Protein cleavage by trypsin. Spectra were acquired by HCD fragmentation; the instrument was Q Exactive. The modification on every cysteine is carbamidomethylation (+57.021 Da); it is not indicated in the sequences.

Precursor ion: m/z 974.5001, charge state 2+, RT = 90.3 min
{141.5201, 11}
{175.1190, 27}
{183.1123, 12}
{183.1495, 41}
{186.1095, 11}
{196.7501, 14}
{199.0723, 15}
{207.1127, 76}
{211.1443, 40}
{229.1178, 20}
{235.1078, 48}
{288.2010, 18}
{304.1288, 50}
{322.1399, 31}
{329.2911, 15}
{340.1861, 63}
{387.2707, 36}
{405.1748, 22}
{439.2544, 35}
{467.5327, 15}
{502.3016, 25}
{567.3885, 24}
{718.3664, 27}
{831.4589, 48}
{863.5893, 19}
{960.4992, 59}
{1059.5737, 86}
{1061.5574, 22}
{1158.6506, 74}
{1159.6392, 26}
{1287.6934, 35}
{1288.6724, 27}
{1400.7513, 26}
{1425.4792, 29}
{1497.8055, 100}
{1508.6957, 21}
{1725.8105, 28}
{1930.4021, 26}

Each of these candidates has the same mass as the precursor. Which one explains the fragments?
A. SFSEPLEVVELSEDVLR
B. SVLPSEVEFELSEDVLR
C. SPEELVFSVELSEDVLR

A
b and y ions that find a matching peak: 14 for A, 7 for B and 8 for C.

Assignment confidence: confident
Marked peaks:
  175.1190 y1
  288.2010 y2
  387.2707 y3
  502.3016 y4
  718.3664 y6
  831.4589 y7
  960.4992 y8
  1059.5737 y9
  1158.6506 y10
  1287.6934 y11
  1400.7513 y12
  1497.8055 y13
  235.1078 b2
  322.1399 b3
  304.1288 b3-18
  207.1127 a2
  183.1495 int(PL-28)
  211.1443 int(PL)
  229.1178 int(EV)
  340.1861 int(EPL)
  439.2544 int(PLEV)